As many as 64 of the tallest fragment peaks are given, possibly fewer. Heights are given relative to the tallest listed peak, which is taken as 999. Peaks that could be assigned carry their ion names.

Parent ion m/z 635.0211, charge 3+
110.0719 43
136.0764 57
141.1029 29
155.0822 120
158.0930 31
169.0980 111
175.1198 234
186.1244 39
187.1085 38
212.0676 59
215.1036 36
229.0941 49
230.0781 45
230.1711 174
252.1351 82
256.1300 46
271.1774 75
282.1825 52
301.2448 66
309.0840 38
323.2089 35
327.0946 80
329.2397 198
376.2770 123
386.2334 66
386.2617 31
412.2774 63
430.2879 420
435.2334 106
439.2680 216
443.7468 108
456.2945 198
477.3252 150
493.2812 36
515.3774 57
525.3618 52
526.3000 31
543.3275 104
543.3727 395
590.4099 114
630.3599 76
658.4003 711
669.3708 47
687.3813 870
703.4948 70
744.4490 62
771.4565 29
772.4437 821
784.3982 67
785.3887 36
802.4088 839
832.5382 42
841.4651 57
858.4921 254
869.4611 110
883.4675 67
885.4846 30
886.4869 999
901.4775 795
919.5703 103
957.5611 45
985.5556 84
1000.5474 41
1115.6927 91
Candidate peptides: no reliable match

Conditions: Sampled organism(s): Mus musculus. Conditions of this sample: strain: C57BL/6J; material: pancreatic islets.